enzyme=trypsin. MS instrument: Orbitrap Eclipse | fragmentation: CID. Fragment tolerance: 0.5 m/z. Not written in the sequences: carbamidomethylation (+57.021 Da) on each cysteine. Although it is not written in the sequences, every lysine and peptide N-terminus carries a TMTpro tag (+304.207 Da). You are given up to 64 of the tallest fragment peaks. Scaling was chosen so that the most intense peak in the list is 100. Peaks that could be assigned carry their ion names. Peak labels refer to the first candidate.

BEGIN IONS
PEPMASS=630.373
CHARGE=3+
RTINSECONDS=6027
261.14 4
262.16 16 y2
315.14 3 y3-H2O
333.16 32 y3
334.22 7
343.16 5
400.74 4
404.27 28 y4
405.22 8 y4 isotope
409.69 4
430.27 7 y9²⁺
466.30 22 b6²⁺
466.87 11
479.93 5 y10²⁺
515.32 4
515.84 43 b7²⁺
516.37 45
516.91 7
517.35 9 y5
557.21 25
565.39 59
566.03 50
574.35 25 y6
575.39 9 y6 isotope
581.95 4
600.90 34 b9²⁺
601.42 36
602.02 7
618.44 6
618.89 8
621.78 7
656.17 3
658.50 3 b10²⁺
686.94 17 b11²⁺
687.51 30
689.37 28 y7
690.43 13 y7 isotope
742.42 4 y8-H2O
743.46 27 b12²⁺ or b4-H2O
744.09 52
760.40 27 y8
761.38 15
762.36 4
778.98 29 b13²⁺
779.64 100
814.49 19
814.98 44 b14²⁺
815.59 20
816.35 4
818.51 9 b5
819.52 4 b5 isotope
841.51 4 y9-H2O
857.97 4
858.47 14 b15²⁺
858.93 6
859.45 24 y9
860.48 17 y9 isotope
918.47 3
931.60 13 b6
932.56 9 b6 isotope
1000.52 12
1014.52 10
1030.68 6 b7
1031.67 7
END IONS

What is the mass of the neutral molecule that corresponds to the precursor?
1888.097 Da, i.e. (m/z − 1.00728) × 3.

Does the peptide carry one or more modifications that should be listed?
Modifications to report: none.

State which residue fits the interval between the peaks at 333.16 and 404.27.
The separation is 71.11, consistent with alanine (A) at residue mass 71.04.

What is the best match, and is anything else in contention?
LLETGLVVADGLAASR, probability 99%

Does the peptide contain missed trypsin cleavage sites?
Zero.